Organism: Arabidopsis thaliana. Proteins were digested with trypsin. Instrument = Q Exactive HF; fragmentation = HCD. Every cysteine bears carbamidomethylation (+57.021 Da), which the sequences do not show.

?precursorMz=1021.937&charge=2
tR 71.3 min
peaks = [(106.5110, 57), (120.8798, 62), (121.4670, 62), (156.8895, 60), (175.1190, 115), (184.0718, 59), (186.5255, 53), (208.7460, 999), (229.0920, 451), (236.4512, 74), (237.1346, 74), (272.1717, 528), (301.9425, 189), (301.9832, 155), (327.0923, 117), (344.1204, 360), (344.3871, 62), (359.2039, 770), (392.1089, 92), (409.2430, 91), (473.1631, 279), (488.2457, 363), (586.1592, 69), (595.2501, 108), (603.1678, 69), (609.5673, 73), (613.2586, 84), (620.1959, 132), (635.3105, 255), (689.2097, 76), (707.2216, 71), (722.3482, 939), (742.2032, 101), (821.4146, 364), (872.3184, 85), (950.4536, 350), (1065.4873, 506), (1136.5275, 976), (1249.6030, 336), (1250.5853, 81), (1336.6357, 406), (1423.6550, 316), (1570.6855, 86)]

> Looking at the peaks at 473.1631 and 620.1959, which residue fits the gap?
Subtraction gives 147.0328, which matches the residue mass of methionine (M) with oxidation (147.0354).

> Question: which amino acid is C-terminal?
Arginine, i.e. R.

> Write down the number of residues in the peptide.
18 residues in total.

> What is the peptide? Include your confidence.
NNDEM(+15.99)SSIADEVSFESPR (99%)

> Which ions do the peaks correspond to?
ion	m/z
y(1)	175.1190
b(2)	229.0920
y(2)	272.1717
b(3)-NH3	327.0923
b(3)	344.1204
y(3)	359.2039
internal DEM(+15.99)	392.1089
b(4)	473.1631
y(4)	488.2457
b(5)-NH3	603.1678
b(5)	620.1959
y(5)	635.3105
b(6)-H2O	689.2097
b(6)	707.2216
y(6)	722.3482
y(7)	821.4146
y(8)	950.4536
y(9)	1065.4873
y(10)	1136.5275
y(11)	1249.6030
y(12)	1336.6357
y(13)	1423.6550
y(14)	1570.6855

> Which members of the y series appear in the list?
y1, y2, y3, y4, y5, y6, y7, y8, y9, y10, y11, y12, y13 and y14.

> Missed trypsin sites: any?
Zero.

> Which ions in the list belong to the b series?
b2, b3, b4, b5 and b6.